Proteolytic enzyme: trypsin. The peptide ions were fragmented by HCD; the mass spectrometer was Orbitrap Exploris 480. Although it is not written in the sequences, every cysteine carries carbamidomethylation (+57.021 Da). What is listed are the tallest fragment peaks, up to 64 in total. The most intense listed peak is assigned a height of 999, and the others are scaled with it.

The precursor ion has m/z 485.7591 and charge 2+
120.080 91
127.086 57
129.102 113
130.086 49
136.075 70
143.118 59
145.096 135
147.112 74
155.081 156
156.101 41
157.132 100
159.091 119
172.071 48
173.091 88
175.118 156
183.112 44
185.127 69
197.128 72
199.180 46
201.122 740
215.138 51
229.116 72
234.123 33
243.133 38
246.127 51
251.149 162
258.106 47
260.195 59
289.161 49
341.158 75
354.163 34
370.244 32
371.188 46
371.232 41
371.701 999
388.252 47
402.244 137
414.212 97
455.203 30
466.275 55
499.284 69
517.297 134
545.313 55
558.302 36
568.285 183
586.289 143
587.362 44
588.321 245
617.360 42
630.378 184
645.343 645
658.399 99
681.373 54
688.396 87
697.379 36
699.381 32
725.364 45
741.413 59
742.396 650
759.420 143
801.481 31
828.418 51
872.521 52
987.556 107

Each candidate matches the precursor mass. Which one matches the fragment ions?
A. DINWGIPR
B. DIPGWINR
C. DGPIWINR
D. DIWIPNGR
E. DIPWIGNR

B, that is, DIPGWINR. Series b and y, matched ions: 4 for A, 8 for B, 4 for C, 4 for D and 6 for E.

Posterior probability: 99%
Interpreted peaks: 175.118 [y(1)+] | 289.161 [y(2)+] | 402.244 [y(3)+] | 588.321 [y(4)+] | 645.343 [y(5)+] | 742.396 [y(6)+] | 371.701 [y(6)++] | 229.116 [b(2)+] | 725.364 [y(6)-NH3+] | 201.122 [a(2)+] | 127.086 [int PG-CO] | 155.081 [int PG] | 341.158 [int PGW] | 414.212 [int WIN] | 568.285 [int PGWIN] | 159.091 [imm. W]